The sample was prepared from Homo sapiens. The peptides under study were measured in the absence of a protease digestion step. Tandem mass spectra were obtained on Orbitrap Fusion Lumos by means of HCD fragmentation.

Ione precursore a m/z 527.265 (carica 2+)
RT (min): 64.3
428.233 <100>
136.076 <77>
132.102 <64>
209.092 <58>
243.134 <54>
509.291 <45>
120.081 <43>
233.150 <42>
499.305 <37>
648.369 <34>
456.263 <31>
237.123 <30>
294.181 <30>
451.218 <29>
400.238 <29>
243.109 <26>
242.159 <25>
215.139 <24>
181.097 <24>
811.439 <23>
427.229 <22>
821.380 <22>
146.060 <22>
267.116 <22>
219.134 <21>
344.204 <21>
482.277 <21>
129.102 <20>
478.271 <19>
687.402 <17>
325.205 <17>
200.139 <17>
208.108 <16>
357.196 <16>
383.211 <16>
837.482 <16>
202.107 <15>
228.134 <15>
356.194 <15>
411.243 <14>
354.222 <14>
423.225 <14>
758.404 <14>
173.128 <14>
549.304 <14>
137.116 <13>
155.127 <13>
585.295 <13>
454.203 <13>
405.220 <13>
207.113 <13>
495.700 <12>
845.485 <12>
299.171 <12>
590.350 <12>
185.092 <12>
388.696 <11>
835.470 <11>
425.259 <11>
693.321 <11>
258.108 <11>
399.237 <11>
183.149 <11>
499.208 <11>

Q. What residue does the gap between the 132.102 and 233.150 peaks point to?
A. That is a gap of 101.048, so it matches threonine (T) (residue mass 101.048).

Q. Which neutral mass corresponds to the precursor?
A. Neutral mass = 2 × (m/z − 1.00728) = 1052.515 Da.

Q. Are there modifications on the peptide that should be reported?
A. Yes, the peptide bears cyclisation to pyroglutamate on the N-terminus.

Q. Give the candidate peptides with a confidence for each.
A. (pyro)-QPLEQNQTI
Certainty: 99%

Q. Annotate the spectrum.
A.
  132.10 y(1)
  181.10 a(2)
  209.09 b(2)
  215.14 y(2)-H2O
  233.15 y(2)
  294.18 a(3)
  423.23 a(4)
  451.22 b(4)
  585.30 y(5)-H2O
  693.32 b(6)
  821.38 b(7)

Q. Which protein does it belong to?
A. Zinc finger protein 148 (ZNF148, Q9UQR1), residues 403 to 411.

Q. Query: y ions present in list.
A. y1 and y2.

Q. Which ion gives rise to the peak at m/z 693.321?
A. mz=693.321; ion=b(6); description=the first 6 residues (QPLEQN), charge 1+

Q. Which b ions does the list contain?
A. b2, b4, b6 and b7.